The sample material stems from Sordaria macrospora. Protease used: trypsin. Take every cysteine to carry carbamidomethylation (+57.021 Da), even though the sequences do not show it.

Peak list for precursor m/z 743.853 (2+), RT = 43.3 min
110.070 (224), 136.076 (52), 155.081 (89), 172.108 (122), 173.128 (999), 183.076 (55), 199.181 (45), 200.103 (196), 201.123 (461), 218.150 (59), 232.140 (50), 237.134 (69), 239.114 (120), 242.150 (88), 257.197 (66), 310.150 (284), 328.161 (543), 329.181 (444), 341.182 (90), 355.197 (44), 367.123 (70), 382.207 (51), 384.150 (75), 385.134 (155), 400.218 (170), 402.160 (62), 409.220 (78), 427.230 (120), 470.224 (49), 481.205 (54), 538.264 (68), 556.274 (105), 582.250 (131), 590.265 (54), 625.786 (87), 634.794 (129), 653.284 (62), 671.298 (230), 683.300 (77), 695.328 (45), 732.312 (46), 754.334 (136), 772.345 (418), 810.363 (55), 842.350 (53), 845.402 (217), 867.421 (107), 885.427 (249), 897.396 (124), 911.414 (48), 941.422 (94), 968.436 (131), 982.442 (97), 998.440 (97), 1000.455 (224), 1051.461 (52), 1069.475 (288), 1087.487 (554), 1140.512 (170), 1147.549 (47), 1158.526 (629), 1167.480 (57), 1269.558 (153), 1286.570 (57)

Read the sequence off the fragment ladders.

The 2+ precursor ion, m/z 743.853, has neutral mass 1485.691 Da.

y ladder as read from the C-terminus, with water plus a proton (19.018) as the base:
y 328.161: +309.143 = an unresolved gap
y 427.230: +99.069 = V
y 556.274: +129.044 = E
y 671.298: +115.024 = D
y 772.345: +101.047 = T
y 885.427: +113.082 = L/I
y 1000.455: +115.028 = D
y 1087.487: +87.032 = S
y 1158.526: +71.039 = A
MH+ exceeds the last y ion by 328.17, corresponding to an unresolved gap

The b-ion series, read from the N-terminus, with a start of 1.007 (one proton):
b2 201.123: +200.116 = possibly L/I + S, or T + V (order not shown)
b3 329.181: +128.058 = Q
b4 400.218: +71.037 = A

Sequence with mass gaps: [gap 200.116]QASDLTDEV[gap 309.143]. Each L may be isoleucine.

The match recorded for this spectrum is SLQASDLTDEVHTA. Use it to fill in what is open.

SL weighs 200.116, for the gap of 200.116.
HTA weighs 309.144, for the gap of 309.143.
The peptide's calculated mass is 1485.695 Da.

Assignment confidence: 99%
Fragment assignments: a2+ = 173.128, y11+ = 1158.526, y10+ = 1087.487, y3+ = 328.161, b2+ = 201.123, b3+ = 329.181, y7+ = 772.345, y10-H2O+ = 1069.475, y3-H2O+ = 310.150, y8+ = 885.427, y6+ = 671.298, y9+ = 1000.455, Imm-H = 110.070, int(QA) = 200.103, y11-H2O+ = 1140.512, b4+ = 400.218, y12-NH3+ = 1269.558, y7-H2O+ = 754.334, y12-H2O++ = 634.794, int(QA-CO) = 172.108, y4+ = 427.230, int(HT) = 239.114, y8-H2O+ = 867.421, y5+ = 556.274, y9-H2O+ = 982.442, int(LQ) = 242.150, y4-H2O+ = 409.220, int(VH) = 237.134, y5-H2O+ = 538.264, y6-H2O+ = 653.284, int(QASD) = 402.160, int(DEVH) = 481.205, b4-H2O+ = 382.207, b5-NH3+ = 470.224